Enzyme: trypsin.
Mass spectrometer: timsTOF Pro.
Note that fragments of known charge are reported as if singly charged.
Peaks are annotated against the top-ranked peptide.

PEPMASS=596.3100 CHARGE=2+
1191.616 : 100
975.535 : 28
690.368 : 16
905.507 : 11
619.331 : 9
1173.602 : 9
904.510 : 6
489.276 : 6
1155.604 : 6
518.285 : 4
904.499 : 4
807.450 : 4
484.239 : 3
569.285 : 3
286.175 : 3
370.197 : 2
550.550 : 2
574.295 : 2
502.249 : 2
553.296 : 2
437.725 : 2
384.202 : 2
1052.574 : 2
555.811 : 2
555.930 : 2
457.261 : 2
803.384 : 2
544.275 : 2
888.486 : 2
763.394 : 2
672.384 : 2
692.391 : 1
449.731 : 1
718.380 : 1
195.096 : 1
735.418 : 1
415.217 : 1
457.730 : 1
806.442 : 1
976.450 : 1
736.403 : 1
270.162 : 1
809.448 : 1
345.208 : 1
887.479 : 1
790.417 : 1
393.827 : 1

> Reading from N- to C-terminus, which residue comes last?
K (lysine).

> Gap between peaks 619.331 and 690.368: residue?
The spacing comes out at 71.037. That corresponds to alanine (A), residue mass 71.037.

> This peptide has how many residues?
It contains 10 residues.

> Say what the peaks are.
- y4, 518.285
- y5, 619.331
- y6, 690.368
- y7, 904.499
- y8, 975.535
- b4, 502.249
- b7, 803.384
- y7-NH3, 887.479
- y9-NH3^2, 544.275
- b4-H2O, 484.239
- b8-H2O^2, 449.731
- prec, 1191.616
- int(EAK(hib)), 415.217

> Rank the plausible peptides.
SEAK(hib)ATELEK
Probability correct: 0.90

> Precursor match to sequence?
The calculated m/z is 596.3088, so the error is +2.0 ppm.

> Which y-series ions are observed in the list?
y4, y5, y6, y7 and y8.

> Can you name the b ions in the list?
b4 and b7.